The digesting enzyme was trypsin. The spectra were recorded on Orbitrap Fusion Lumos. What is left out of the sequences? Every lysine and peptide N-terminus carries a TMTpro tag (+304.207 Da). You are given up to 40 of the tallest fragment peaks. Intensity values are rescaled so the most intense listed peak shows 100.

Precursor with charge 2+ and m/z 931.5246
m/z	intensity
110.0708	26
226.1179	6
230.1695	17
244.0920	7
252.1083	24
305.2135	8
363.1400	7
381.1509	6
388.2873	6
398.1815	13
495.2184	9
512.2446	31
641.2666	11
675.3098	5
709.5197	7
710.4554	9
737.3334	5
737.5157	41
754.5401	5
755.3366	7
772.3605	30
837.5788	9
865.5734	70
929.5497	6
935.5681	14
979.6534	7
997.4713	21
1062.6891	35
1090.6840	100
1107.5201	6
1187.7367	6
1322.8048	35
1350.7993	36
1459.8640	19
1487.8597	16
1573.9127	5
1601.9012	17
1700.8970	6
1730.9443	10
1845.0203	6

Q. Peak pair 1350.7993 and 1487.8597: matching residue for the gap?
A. Gap of 137.0604 observed, consistent with residue mass 137.0589 for histidine (H).

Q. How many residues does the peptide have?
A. A total of 10 residues.

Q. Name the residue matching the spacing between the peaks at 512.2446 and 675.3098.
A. Delta = 163.0652; match: tyrosine (Y) (residue mass 163.0633).

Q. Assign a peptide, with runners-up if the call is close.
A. KQPQPYHNEL (almost certain)

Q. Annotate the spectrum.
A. 512.2446 y4 | 675.3098 y5 | 772.3605 y6 | 997.4713 y8 | 737.5157 b1 | 865.5734 b2 | 1090.6840 b4 | 1187.7367 b5 | 1350.7993 b6 | 1487.8597 b7 | 1601.9012 b8 | 1730.9443 b9 | 495.2184 y4-NH3 | 755.3366 y6-NH3 | 1107.5201 y9-H2O | 709.5197 a1 | 837.5788 a2 | 1062.6891 a4 | 1322.8048 a6 | 1459.8640 a7 | 1573.9127 a8 | 226.1179 internal QP | 244.0920 internal NE | 252.1083 internal HN | 363.1400 internal HNE-H2O | 381.1509 internal HNE | 398.1815 internal PYH | 641.2666 internal PYHNE | 737.3334 internal PQPYHN | 110.0708 Imm-H | 305.2135 cleaved tag

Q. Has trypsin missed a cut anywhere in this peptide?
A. 1, on the C-terminal side of K1.